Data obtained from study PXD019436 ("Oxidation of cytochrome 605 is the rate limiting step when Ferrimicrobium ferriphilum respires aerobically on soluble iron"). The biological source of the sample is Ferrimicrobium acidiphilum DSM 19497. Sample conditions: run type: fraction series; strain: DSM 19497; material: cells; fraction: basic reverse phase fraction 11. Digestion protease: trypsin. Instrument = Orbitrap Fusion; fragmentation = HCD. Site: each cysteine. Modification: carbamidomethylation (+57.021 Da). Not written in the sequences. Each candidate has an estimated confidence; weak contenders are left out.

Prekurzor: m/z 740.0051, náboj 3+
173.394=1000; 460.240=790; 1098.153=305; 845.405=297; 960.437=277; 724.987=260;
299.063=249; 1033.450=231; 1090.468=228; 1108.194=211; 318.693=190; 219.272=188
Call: VPVATTGESESAEDGEAQPDTK (confidence 0.60)
Precursor neutral mass: 2216.993 Da
What each peak is:
173.394=1000 <n/a>; 460.240=790 <y(4)>; 1098.153=305 <n/a>; 845.405=297 <y(8)>; 960.437=277 <y(9)>; 724.987=260 <n/a>;
299.063=249 <n/a>; 1033.450=231 <n/a>; 1090.468=228 <n/a>; 1108.194=211 <n/a>; 318.693=190 <n/a>; 219.272=188 <n/a>